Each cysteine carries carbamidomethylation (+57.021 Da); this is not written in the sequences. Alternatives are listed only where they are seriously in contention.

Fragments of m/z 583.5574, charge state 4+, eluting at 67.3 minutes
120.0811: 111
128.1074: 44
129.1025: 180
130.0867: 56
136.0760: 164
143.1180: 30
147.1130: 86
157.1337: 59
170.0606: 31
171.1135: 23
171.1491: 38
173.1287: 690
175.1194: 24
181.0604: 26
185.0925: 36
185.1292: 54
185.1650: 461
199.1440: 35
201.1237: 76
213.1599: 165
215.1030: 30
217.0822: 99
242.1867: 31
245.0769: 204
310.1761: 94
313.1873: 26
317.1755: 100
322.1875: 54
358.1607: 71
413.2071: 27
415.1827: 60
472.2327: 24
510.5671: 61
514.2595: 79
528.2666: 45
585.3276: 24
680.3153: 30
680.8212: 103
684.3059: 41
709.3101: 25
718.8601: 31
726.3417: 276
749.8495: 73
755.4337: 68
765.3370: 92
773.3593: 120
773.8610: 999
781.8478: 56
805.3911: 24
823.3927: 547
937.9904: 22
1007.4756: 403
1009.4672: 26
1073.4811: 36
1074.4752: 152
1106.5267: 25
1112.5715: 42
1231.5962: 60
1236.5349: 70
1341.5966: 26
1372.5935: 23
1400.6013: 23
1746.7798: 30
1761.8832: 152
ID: LVDELGLDEIKVPSPPDTHEK
Reliability: 0.99
Modified residues: none
Chemical formula: C103H167N25O36
Monoisotopic mass: 2330.2006 Da
Error: -0.0 ppm
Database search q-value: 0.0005
Neutral mass: 2330.200 Da
Assignments:
823.3927	y7
185.1650	a2
1007.4756	y9
726.3417	y6
129.1025	y1-H2O
213.1599	b2
1761.8832	y16
310.1761	b3-H2O
147.1130	y1
514.2595	y4
358.1607	internal-DEL
415.1827	internal-DELG
130.0867	y1-NH3
413.2071	y3
1106.5267	y10
709.3101	y6-NH3
805.3911	y7-H2O
937.9904	y17++

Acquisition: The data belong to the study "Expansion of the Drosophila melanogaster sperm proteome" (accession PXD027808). Taxonomy: Drosophila melanogaster. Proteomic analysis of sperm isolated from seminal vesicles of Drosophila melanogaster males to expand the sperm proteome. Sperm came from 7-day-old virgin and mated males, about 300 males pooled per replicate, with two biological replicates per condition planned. Conditions of this sample: strain: w1118; material: sperm from seminal vesicles; time: 7 days old; medium: cornmeal medium. The digesting enzyme was trypsin. The mass spectrometer was Q Exactive.